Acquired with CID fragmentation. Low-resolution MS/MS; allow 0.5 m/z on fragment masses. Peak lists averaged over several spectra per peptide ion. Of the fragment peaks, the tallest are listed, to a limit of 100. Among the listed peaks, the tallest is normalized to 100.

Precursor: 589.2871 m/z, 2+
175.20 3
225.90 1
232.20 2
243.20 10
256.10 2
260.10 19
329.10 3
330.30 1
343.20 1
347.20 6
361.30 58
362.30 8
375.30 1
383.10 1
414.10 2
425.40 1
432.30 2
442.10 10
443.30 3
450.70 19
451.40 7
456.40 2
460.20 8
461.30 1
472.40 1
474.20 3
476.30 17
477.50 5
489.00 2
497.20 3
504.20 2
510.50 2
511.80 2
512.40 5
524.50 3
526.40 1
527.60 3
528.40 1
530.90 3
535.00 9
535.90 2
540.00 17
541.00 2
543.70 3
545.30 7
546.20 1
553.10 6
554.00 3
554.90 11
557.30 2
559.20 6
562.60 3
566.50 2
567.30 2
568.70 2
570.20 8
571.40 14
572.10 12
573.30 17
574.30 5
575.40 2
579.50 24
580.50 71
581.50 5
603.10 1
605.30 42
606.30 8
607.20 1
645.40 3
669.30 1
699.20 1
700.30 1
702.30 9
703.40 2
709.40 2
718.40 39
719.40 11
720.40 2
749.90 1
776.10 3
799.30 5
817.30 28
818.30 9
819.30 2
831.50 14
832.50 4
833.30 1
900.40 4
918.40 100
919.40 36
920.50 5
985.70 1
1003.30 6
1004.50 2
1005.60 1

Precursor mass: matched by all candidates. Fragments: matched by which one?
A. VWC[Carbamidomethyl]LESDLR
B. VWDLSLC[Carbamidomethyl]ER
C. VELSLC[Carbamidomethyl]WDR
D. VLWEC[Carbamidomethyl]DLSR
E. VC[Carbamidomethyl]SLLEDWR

E, sequence VC[Carbamidomethyl]SLLEDWR.

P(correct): 0.99
Identified fragments:
y1	175.20
a2	232.20
b2	260.10
b3-H2O	329.10
b3	347.20
y2	361.30
y2 iso1	362.30
b4-H2O	442.10
b4-H2O iso1	443.30
y7-H2O 2+	450.70
b4	460.20
b4 iso1	461.30
y3	476.30
y8 2+	540.00
a5	545.30
b5	573.30
b5 iso1	574.30
precursor-H2O 2+	580.50
y4	605.30
y4 iso1	606.30
b6	702.30
b6 iso1	703.40
y5	718.40
y5 iso1	719.40
b7-H2O	799.30
b7	817.30
b7 iso1	818.30
y6	831.50
y6 iso1	832.50
y7-H2O	900.40
y7	918.40
y7 iso1	919.40